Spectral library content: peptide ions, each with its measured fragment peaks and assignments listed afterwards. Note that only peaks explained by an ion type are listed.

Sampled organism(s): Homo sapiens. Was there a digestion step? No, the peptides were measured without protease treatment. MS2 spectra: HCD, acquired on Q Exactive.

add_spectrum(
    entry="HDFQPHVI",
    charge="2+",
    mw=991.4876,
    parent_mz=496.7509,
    mz=np.array([70.066,72.082,84.045,86.097,101.071,110.072,120.081,132.102,207.126,231.171,235.120,253.093,381.670,431.203,465.282,528.219,625.272,762.332,855.436]),
    RelativeIntensity=np.array([20,74,8,63,6,98,11,24,11,15,14,25,100,18,18,19,12,14,8]),
    ann=["imm P","imm V","imm Q-17","imm L/I","imm Q","imm H","imm F","y1","int. PH-28","y2","int. PH","b2","b6(2+)","b7(2+)","y4","b4","b5","b6","y7"]
)
Conf.: 99%

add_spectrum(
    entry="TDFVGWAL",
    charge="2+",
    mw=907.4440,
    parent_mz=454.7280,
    mz=np.array([72.081,74.061,86.097,120.081,132.102,159.092,189.087,203.140,217.082,244.109,364.151,520.243]),
    RelativeIntensity=np.array([12,5,100,15,86,6,4,20,9,11,10,4]),
    ann=["imm V","a1","imm L/I","imm F","y1","imm W","a2","y2","b2","int. GW","b3","b5"]
)
Conf.: 98%

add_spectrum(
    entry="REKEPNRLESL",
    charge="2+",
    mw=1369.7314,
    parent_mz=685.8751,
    mz=np.array([286.151,414.247,455.747,543.290,568.297,576.809,611.815,676.862,677.361,828.455,1085.593,1214.643]),
    RelativeIntensity=np.array([9,3,13,26,4,23,6,18,100,32,8,7]),
    ann=["b2","b3","b7(2+)","b4","b9-17(2+)","b9(2+)","b10-17(2+)","prec-18(2+)","prec-17(2+)","y7","y9","y10"]
)
Conf.: 99%

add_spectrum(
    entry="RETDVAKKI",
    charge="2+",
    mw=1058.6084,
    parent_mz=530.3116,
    mz=np.array([84.081,86.097,102.055,200.139,257.198,260.197,388.292,464.769,502.225,558.397,601.293,672.329,800.426]),
    RelativeIntensity=np.array([23,18,6,12,6,49,6,100,17,5,8,27,78]),
    ann=["imm K-17","imm L/I","imm E","int. AK","int. KK","y2","y3","b8(2+)","b4","y5","b5","b6","b7"]
)
Conf.: 99%

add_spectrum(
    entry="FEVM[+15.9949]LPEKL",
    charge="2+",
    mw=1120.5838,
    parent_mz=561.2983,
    mz=np.array([84.045,84.081,86.097,102.055,120.081,132.102,249.123,260.197,277.118,355.198,486.293,599.379,746.412,781.485,845.479,974.524]),
    RelativeIntensity=np.array([9,9,79,11,100,30,40,10,46,12,28,10,13,8,28,8]),
    ann=["imm E-18","imm K-17","imm L/I","imm E","imm F","y1","a2","y2","b2","int. PEK","y4","y5","y6","y7-64","y7","y8"]
)
Conf.: 99%

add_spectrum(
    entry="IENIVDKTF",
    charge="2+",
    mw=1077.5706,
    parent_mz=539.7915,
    mz=np.array([84.045,84.081,86.097,102.055,120.081,166.086,215.139,243.134,249.123,357.177,609.324,836.455]),
    RelativeIntensity=np.array([8,11,100,12,23,6,15,16,5,9,8,7]),
    ann=["imm E-18","imm K-17","imm L/I","imm E","imm F","y1","a2","b2","y2-18","b3","y5","y7"]
)
Conf.: 99%